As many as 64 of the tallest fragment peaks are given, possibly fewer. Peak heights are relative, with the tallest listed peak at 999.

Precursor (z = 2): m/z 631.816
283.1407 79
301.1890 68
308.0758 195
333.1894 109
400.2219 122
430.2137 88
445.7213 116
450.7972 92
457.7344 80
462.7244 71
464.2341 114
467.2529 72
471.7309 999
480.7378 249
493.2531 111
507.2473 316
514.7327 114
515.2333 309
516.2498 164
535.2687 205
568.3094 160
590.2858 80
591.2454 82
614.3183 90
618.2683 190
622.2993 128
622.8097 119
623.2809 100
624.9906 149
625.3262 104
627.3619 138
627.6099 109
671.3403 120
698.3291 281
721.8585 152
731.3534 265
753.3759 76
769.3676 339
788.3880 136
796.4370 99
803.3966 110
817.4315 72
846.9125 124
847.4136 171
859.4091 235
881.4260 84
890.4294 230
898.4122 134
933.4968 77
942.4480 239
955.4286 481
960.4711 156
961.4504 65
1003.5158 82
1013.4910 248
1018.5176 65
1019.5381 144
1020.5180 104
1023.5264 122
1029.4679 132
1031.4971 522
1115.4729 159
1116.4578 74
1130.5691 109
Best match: SSDKEALGATAVN (99%)
Modified residues: none; Elemental formula: C51H87N15O22; Theoretical neutral mass: 1261.6150 Da; Backbone bonds with an ion: 7 of 12; Source protein: Large ribosomal subunit protein uL6 (rplF, Q1D760); Residues: 144-156; Species: Myxococcus xanthus; Peptide ends: one end was not made by the enzyme
Peak annotations: 618.2683 b6 | 731.3534 b7 | 788.3880 b8 | 859.4091 b9 | 430.2137 b9^2+ | 960.4711 b10 | 480.7378 b10^2+ | 1031.4971 b11 | 516.2498 b11^2+ | 1130.5691 b12 | 942.4480 b10-H2O | 471.7309 b10-H2O^2+ | 1013.4910 b11-H2O | 507.2473 b11-H2O^2+ | 622.8097 parent-H2O^2+

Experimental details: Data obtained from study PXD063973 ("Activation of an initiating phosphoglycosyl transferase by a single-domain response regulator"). Species sampled: Myxococcus xanthus DK 1622. Conditions of this sample: strain: DK1622 background; material: cells. The proteins had been digested by trypsin. Mass spectrometer Orbitrap Exploris 480, fragmentation HCD.